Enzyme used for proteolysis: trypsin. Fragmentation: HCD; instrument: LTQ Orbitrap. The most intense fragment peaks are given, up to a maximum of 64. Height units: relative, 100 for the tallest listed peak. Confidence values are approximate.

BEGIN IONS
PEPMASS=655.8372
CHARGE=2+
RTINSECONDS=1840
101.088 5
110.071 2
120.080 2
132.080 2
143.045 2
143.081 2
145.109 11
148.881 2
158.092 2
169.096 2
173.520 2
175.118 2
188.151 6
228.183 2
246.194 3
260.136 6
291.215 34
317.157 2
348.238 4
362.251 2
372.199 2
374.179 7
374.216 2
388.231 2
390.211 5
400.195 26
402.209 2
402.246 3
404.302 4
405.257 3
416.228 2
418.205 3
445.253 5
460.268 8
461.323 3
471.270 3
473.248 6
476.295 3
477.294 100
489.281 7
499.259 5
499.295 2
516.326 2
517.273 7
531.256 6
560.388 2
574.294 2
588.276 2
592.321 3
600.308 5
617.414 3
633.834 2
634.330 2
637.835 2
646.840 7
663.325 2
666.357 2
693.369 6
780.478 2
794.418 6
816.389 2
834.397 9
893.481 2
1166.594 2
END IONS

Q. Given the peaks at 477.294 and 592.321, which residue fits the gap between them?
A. Subtraction gives 115.027, which matches the residue mass of aspartate (D) (115.027).

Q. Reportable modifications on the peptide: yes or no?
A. Yes, it bears an iTRAQ 4-plex tag on the N-terminus and an iTRAQ 4-plex tag on K9.

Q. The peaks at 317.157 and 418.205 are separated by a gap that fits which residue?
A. Taking the difference yields 101.048, in agreement with threonine (T), residue mass 101.048.

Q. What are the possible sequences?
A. [iTRAQ4plex]-DGTVTTDWK[iTRAQ4plex]
Est. probability: 0.90

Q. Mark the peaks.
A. 145.109 (tag ion); 260.136 (b1+); 291.215 (y1+); 317.157 (b2+); 390.211 (a3+); 400.195 (b3-H2O+); 418.205 (b3+); 460.268 (y2-NH3+); 477.294 (y2+); 489.281 (a4+); 499.259 (b4-H2O+); 517.273 (b4+); 592.321 (y3+); 600.308 (b5-H2O+); 646.840 (precursor-H2O++); 693.369 (y4+); 794.418 (y5+); 816.389 (b7-H2O+); 834.397 (b7+); 893.481 (y6+)

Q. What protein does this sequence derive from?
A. von Willebrand factor (VWF, P04275), residues 2100 to 2108.

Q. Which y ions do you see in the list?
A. y1, y2, y3, y4, y5 and y6.

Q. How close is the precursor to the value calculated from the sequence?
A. The error is -12.1 ppm relative to the theoretical m/z of 655.8452.